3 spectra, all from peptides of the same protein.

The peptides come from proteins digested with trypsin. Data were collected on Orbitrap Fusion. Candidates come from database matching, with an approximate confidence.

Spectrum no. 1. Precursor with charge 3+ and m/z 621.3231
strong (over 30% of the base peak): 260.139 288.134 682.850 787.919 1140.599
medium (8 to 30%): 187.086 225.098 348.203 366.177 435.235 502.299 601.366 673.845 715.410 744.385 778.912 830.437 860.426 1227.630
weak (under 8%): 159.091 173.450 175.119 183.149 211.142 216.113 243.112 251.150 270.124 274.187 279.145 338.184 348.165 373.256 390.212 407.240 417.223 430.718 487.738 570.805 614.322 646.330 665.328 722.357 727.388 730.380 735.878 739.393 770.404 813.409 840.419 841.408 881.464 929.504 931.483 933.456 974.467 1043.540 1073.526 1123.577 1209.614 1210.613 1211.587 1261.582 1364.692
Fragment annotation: 175.119 (y1 +R), 274.187 (y2 +V), 373.256 (y3 +V), 502.299 (y4 +E), 601.366 (y5 +V), 715.410 (y6 +N), 830.437 (y7 +D), 929.504 (y8 +V), 1043.540 (y9 +N), 1140.599 (y10 +P), 570.805 (y10^2), 1227.630 (y11 +S), 614.322 (y11^2), 1364.692 (y12 +H), 682.850 (y12^2), 739.393 (y13^2 +L), 787.919 (y14^2 +P), 288.134 (b2 +TW), 722.357 (b6), 933.456 (b8 +PN), 813.409 (y7-NH3), 1123.577 (y10-NH3), 1209.614 (y11-H2O), 1210.613 (y11-NH3), 673.845 (y12-H2O^2), 730.380 (y13-H2O^2), 778.912 (y14-H2O^2), 270.124 (b2-H2O), 260.139 (a2), 931.483 (parent^2), 183.149 (int(PL-CO)), 211.142 (int(PL)), 225.098 (int(HS)), 251.150 (int(LH)), 338.184 (int(LHS)), 348.203 (int(PLH)), 435.235 (int(PLHS)), 646.330 (int(PLHSPN)), 159.091 (immonium W)
Rank 1: TWPLHSPNVDNVEVVR
Reliability: 99%
Other possibilities: n/a

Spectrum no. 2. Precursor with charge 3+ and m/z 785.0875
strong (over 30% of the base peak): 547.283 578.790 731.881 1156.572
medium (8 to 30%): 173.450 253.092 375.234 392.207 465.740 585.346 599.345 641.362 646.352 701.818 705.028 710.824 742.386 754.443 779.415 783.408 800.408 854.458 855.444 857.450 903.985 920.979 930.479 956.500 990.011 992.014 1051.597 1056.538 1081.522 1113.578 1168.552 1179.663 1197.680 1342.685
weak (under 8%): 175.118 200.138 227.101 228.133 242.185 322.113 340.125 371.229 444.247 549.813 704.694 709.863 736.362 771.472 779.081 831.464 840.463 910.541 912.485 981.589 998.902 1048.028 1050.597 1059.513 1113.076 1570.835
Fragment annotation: 175.118 (y1 +R), 375.234 (y3 +TV), 547.283 (y5 +GD), 646.352 (y6 +V), 783.408 (y7 +H), 392.207 (y7^2), 930.479 (y8 +F), 465.740 (y8^2), 1059.513 (y9 +E), 1156.572 (y10 +P), 578.790 (y10^2), 1342.685 (y12 +SV), 736.362 (y13^2 +E), 800.408 (y14^2 +K), 920.979 (y16^2 +QL), 956.500 (y17^2 +A), 992.014 (y18^2 +A), 1056.538 (y19^2 +E), 704.694 (y19^3), 1113.076 (y20^2 +I), 742.386 (y20^3), 242.185 (b2 +KI), 371.229 (b3 +E), 641.362 (b6 +AAQ), 754.443 (b7 +L), 549.813 (b10^2 +KES), 1197.680 (b11 +V), 599.345 (b11^2), 1570.835 (b14 +PEF), 854.458 (b15^2 +H), 903.985 (b16^2 +V), 990.011 (b18^2 +GD), 1048.028 (y19-NH3^2), 1179.663 (b11-H2O), 779.081 (parent-H2O^3), 779.415 (parent-NH3^3), 227.101 (int(PE)), 444.247 (int(KESV)), 705.028 (y19^3 M+1), 1113.578 (y20^2 M+1)
Rank 1: KIEAAQLKESVPEFHVGDTVR
Reliability: 99%
Other possibilities: n/a

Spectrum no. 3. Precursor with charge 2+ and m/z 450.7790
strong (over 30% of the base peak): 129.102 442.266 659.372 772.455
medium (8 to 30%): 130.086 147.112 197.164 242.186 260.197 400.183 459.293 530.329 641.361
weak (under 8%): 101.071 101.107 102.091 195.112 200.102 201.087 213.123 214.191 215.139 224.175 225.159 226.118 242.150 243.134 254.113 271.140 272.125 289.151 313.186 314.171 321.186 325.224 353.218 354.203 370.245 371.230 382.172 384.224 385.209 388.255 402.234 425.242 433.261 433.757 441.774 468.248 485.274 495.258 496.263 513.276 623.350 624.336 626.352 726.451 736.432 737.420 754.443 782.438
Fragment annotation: 147.112 (y1 +K), 260.197 (y2 +L), 388.255 (y3 +Q), 459.293 (y4 +A), 530.329 (y5 +A), 659.372 (y6 +E), 772.455 (y7 +I), 242.186 (b2 +KI), 371.230 (b3 +E), 442.266 (b4 +A), 641.361 (b6 +AQ), 321.186 (b6^2), 754.443 (b7 +L), 129.102 (y1-H2O), 130.086 (y1-NH3), 370.245 (y3-H2O), 224.175 (b2-H2O), 225.159 (b2-NH3), 353.218 (b3-H2O), 354.203 (b3-NH3), 425.242 (b4-NH3), 213.123 (b4-NH3^2), 623.350 (b6-H2O), 624.336 (b6-NH3), 736.432 (b7-H2O), 737.420 (b7-NH3), 101.107 (a1), 214.191 (a2), 726.451 (a7), 441.774 (parent-H2O^2), 200.102 (int(AQ)), 201.087 (int(EA)), 215.139 (int(IE-CO)), 242.150 (int(QL)), 243.134 (int(IE)), 254.113 (int(EAA-H2O)), 271.140 (int(AAQ)), 272.125 (int(EAA)), 313.186 (int(AQL)), 314.171 (int(IEA)), 384.224 (int(AAQL)), 385.209 (int(IEAA)), 400.183 (int(EAAQ)), 101.071 (immonium Q)
Rank 1: KIEAAQLK
Reliability: 99%
Other possibilities: n/a

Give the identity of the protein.
Large ribosomal subunit protein bL19 (rplS, C0D0S0, [Clostridium] asparagiforme).

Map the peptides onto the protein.
KIEAAQLK (28-35), KIEAAQLKESVPEFHVGDTVR (28-48), TWPLHSPNVDNVEVVR (94-109).

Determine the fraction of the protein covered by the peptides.
37 of 136 residues, which is 27%.